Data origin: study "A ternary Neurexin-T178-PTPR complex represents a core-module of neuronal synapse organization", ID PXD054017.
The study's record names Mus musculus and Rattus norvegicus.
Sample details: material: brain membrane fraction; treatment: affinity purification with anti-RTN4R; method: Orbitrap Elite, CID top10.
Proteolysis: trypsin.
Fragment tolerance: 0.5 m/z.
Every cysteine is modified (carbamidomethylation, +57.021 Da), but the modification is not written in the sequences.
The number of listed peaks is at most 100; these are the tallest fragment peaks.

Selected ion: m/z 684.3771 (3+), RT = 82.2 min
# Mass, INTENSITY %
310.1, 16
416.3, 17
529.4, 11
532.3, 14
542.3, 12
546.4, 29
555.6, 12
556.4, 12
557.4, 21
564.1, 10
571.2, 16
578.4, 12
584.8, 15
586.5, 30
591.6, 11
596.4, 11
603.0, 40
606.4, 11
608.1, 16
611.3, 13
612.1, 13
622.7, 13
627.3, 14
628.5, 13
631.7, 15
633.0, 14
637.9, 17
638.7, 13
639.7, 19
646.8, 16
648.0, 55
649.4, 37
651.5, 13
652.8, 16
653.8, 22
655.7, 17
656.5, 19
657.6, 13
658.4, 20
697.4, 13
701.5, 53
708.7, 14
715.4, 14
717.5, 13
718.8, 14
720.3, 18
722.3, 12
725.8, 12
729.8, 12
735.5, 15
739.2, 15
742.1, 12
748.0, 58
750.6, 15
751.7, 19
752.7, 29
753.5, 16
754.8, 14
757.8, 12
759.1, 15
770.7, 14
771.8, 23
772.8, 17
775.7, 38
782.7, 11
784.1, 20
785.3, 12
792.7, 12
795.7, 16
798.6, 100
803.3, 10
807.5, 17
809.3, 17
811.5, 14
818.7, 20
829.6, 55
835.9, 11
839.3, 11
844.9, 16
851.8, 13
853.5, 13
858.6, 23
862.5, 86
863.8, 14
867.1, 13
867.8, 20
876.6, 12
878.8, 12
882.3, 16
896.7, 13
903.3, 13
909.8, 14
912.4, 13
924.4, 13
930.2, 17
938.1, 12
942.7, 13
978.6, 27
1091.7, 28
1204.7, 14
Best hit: [+27.9949]-ISVQTPVDQLLQDGLQLR, probability 0.80; alternatively IS[+27.9949]VQTPVDQLLQDGLQLR, probability 0.05
Peak labels (best match): 416.3 = y3, 529.4 = y4, 586.5 = y5, 701.5 = y6, 829.6 = y7, 942.7 = y8, 748.0 = y13²⁺, 798.6 = y14²⁺, 862.5 = y15²⁺, 912.4 = y16²⁺, 557.4 = b5, 555.6 = b10²⁺, 612.1 = b11²⁺, 818.7 = b15²⁺, 735.5 = b7-H2O, 603.0 = b11-H2O²⁺